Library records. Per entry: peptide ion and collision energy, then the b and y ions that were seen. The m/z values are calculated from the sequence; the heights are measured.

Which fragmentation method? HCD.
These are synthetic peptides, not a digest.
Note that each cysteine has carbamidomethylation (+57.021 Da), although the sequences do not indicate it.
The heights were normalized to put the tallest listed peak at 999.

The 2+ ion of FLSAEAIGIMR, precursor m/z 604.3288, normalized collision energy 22
175.119	20	y1
261.160	500	b2
306.159	70	y2
348.192	110	b3
419.243	60	y3
474.253	70	y9 2+
476.265	310	y4
530.795	40	y10 2+
548.271	60	b5
589.349	170	y5
619.309	90	b6
660.386	220	y6
732.393	70	b7
789.414	230	b8
860.466	150	y8
902.498	20	b9
947.498	999	y9
1060.582	30	y10

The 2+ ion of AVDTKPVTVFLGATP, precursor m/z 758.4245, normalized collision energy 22
116.071	170	y1
171.113	30	b2
217.118	290	y2
286.140	20	b3
345.177	40	y4
387.187	40	b4
456.263	20	b9 2+
458.261	40	y5
515.282	70	b5
529.798	130	b10 2+
586.340	170	b11 2+
605.329	40	y6
614.850	669	b12 2+
650.369	589	b13 2+
700.893	999	b14 2+
711.404	30	b7
812.451	20	b8
911.520	120	b9
1001.567	30	y10
1058.588	130	b10
1171.672	110	b11
1228.694	40	b12
1299.731	170	b13
1400.778	100	b14

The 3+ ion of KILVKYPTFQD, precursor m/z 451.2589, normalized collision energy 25
134.045	999	y1
242.186	84	b2
262.103	126	y2
291.721	42	b5 2+
355.270	158	b3
373.252	137	b6 2+
409.172	32	y3
421.779	137	b7 2+
454.339	568	b4
472.302	683	b8 2+
545.837	852	b9 2+
582.434	42	b5
607.272	32	y5
609.866	337	b10 2+
745.497	42	b6
770.336	21	y6
943.598	11	b8